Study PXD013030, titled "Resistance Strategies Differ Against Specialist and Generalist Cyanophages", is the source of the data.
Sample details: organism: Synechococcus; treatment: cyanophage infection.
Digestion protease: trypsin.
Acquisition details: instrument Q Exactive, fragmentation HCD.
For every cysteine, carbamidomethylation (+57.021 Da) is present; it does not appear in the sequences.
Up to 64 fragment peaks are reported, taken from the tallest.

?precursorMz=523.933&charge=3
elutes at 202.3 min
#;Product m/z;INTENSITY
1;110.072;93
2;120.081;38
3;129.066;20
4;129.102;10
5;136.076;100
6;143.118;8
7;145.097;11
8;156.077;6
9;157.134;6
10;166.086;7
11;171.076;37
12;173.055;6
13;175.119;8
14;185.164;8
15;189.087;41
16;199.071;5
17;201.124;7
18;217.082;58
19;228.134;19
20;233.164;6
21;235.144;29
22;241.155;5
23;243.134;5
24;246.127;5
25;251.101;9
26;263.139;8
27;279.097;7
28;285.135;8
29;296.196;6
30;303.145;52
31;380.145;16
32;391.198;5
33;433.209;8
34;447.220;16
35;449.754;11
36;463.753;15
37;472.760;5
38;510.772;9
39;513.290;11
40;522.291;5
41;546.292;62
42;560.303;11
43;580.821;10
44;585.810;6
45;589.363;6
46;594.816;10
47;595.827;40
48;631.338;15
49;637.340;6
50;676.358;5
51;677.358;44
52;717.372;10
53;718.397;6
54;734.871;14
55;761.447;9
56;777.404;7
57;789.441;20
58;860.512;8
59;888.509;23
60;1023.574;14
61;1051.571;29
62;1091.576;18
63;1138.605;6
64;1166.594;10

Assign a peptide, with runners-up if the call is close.
TDYVAFRPFGIHF
Posterior probability: 99%

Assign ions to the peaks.
110.072 imm(H), 120.081 imm(F), 136.076 imm(Y), 166.086 y1, 189.087 a2, 199.071 b2-H2O, 217.082 b2, 235.144 internal-YV-CO, 251.101 internal-DY-CO, 263.139 internal-YV, 279.097 internal-DY, 285.135 y2-H2O, 303.145 y2, 380.145 b3, 510.772 y8++, 546.292 y9++, 595.827 y10++, 677.358 y11++, 717.372 y6, 734.871 y12++, 1091.576 y9

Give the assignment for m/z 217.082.
Identity of m/z 217.082: b2 - the first 2 residues (TD), charge 1+.

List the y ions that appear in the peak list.
y1, y2, y6, y8, y9, y10, y11 and y12.